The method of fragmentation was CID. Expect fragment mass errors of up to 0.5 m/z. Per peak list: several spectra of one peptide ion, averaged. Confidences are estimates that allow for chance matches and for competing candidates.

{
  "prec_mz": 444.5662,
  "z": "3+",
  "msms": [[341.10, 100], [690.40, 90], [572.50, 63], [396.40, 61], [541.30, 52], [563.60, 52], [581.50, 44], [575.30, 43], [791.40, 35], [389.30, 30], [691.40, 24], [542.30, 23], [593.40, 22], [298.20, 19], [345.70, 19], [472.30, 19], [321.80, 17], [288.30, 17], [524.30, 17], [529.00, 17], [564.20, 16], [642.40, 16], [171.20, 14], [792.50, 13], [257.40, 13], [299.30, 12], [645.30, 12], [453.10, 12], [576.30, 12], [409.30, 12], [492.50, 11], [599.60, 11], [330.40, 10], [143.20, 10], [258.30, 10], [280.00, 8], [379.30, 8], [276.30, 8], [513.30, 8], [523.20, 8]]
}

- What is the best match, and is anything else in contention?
    GLQEITDWIEK | 0.99

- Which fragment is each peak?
  143.20 a2, 171.20 b2, 276.30 y2, 288.30 y4++, 321.80 b6++, 345.70 y5++, 379.30 b7++, 389.30 y3, 396.40 y6++, 453.10 y7++, 472.30 b8++, 513.30 a5, 523.20 b5-H2O, 529.00 b9++, 541.30 b5, 542.30 b5 iso1, 572.50 y9-H2O++, 575.30 y4, 576.30 y4 iso1, 581.50 y9++, 593.40 b10++, 642.40 b6, 690.40 y5, 691.40 y5 iso1, 791.40 y6, 792.50 y6 iso1

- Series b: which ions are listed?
  b2, b5, b6, b7, b8, b9 and b10.

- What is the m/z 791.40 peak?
  The signal at m/z 791.40 corresponds to y6, namely the last 6 residues (TDWIEK), charge 1+.

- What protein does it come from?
  Esterase FrsA (frsA, P04335), residues 401 to 411.